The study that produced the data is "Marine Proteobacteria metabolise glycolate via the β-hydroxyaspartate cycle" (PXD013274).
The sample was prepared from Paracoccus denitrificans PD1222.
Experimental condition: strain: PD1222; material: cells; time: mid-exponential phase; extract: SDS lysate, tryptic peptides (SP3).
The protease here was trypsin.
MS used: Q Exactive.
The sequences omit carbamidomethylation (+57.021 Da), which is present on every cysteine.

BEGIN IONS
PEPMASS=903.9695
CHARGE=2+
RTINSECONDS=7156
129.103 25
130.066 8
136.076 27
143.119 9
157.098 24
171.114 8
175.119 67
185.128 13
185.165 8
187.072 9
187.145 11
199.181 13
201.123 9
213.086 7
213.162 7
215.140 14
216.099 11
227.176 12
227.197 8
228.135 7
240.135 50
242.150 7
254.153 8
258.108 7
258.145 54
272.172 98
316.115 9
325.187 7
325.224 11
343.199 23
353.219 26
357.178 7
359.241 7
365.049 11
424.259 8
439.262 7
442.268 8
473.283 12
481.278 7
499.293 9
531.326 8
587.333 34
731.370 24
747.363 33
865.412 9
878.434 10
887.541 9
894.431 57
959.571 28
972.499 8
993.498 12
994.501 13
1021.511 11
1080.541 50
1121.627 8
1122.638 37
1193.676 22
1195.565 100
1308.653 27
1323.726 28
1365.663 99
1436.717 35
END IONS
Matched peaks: 175.119 = y1 +R | 359.241 = y3 +AL | 587.333 = y5 +PM | 747.363 = y6 +C | 894.431 = y7 +F | 993.498 = y8 +V | 1080.541 = y9 +S | 1195.565 = y10 +D | 1308.653 = y11 +I | 1365.663 = y12 +G | 1436.717 = y13 +A | 157.098 = b2 +GV | 258.145 = b3 +T | 442.268 = b5 +LA | 499.293 = b6 +G | 240.135 = b3-H2O | 353.219 = b4-H2O | 424.259 = b5-H2O | 481.278 = b6-H2O | 129.103 = a2 | 143.119 = internal GI-CO | 171.114 = internal GI | 185.128 = internal LA | 187.145 = internal TL-CO | 201.123 = internal VT | 215.140 = internal TL | 242.150 = internal LAG | 343.199 = internal TLAG | 357.178 = internal AGID | 994.501 = y8 isotope
Call: GVTLAGIDSVFCPMALR (99%)
Modifications: only the fixed ones; Formula: C79H131N21O23S2; Error: +4.2 ppm; Bonds covered: 13 of 16; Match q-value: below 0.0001; Taxon: Paracoccus denitrificans; Observed mass: 1805.924 Da